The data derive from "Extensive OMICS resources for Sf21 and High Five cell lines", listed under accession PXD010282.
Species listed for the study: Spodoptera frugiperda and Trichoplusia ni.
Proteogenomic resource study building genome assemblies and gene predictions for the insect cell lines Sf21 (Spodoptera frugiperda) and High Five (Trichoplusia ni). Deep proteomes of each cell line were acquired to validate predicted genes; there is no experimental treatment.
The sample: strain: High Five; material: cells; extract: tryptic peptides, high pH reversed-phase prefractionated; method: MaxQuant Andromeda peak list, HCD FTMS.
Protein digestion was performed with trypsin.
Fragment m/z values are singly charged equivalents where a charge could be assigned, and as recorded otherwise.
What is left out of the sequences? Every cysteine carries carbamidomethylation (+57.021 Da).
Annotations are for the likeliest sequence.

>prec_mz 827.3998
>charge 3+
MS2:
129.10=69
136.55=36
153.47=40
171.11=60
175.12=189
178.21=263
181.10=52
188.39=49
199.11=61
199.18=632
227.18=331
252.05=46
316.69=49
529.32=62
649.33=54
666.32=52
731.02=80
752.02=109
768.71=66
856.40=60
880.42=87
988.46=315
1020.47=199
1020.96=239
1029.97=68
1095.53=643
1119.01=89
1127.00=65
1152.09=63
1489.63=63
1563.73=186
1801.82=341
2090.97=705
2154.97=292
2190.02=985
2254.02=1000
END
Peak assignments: y1 +R (175.12), y10^2+ (649.33), y12 +HE (1563.73), y16^2+ (1020.47), y17 +D (2154.97), y18 +V (2254.02), y18^3+ (752.02), b2 +II (227.18), y16-CH4SO^2+ (988.46), y17-CH4SO (2090.97), y18-CH4SO (2190.02), y18-NH3^2+ (1119.01), a2 (199.18)
Likeliest peptide: IIVDSEIM[Oxidation]HEDDRLWPQPDR [90%]
Elemental formula: C107H166N30O36S | Calculated monoisotopic mass: 2479.1802 Da | Precursor mass error: -1.0 ppm | Backbone bonds with an ion: 6 of 19